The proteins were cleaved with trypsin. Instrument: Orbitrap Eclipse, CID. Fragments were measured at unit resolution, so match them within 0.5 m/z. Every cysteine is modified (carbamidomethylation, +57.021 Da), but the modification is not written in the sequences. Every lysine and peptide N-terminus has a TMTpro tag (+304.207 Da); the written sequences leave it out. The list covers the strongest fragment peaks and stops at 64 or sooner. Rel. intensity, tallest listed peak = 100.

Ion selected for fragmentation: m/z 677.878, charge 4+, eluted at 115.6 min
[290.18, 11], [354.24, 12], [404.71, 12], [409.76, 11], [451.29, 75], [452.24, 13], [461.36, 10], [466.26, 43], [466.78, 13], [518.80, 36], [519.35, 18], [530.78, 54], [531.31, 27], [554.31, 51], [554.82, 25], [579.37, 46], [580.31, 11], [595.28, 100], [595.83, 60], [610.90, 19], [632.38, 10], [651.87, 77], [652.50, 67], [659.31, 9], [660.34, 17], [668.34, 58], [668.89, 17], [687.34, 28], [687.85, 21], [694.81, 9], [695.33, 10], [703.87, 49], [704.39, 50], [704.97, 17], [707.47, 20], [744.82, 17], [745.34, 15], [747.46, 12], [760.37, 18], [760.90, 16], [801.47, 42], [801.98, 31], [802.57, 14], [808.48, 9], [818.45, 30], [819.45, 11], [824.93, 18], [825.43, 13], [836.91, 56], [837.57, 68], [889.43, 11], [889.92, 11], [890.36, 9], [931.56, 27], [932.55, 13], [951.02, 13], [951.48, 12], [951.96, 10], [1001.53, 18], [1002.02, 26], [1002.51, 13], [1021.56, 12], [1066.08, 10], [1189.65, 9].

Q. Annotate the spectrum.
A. 451.29 -> y1, 579.37 -> y2, 290.18 -> y2^2+, 707.47 -> y4, 354.24 -> y4^2+, 808.48 -> y5, 404.71 -> y5^2+, 461.36 -> y6^2+, 518.80 -> y7^2+, 554.31 -> y8^2+, 610.90 -> y9^2+, 668.34 -> y10^2+, 704.39 -> y11^2+, 760.37 -> y12^2+, 824.93 -> y13^2+, 889.92 -> y14^2+, 632.38 -> b3, 747.46 -> b4, 818.45 -> b5, 931.56 -> b6, 1189.65 -> b8, 687.34 -> b10^2+, 744.82 -> b11^2+, 801.47 -> b12^2+, 836.91 -> b13^2+, 951.02 -> b15^2+, 1002.02 -> b16^2+, 452.24 -> y1 iso1, 580.31 -> y2 iso1, 819.45 -> b5 iso1, 932.55 -> b6 iso1

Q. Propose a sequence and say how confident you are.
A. DLVDALEELADLADLTGAQK
Assignment confidence: firm, 99%

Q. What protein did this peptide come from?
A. ATP synthase subunit delta (atpH, A0A291QG59), residues 96 to 115.

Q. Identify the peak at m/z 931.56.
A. The ion at m/z 931.56 is b6, corresponding to the first 6 residues (DLVDAL), charge 1+.

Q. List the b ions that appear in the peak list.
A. b3, b4, b5, b6, b8, b10, b11, b12, b13, b15 and b16.